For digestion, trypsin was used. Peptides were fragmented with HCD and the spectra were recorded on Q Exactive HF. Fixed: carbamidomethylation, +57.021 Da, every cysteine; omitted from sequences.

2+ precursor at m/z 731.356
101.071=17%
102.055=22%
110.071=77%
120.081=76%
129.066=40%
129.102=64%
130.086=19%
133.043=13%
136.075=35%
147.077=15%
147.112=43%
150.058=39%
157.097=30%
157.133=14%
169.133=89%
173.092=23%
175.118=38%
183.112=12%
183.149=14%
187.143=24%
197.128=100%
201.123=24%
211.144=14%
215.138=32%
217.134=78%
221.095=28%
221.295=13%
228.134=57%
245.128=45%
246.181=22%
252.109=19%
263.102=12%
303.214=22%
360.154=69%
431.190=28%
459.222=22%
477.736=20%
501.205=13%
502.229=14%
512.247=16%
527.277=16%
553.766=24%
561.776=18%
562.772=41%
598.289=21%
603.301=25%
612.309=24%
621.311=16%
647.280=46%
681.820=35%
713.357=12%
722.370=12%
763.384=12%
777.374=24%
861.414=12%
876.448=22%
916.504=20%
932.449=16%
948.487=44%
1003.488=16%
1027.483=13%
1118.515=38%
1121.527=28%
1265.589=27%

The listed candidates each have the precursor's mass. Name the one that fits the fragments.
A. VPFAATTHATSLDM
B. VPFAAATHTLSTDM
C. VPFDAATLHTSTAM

Select C (VPFDAATLHTSTAM). The matched b and y ions number 5 for A, 5 for B and 13 for C.

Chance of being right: 0.99
Matched peaks: b2 at 197.128, a2 at 169.133, Imm-H at 110.071, Imm-F at 120.081, int PFD at 360.154, y6 at 647.280, y1 at 150.058, y11 at 1118.515, y13++ at 681.820, int PFDA at 431.190, y2 at 221.095, y12 at 1265.589, b12-H2O++ at 612.309, b4 at 459.222, b11-H2O++ at 561.776, b12++ at 621.311, y9 at 932.449, b5-H2O at 512.247, b10++ at 527.277, y10 at 1003.488, int PFDAA at 502.229, y8 at 861.414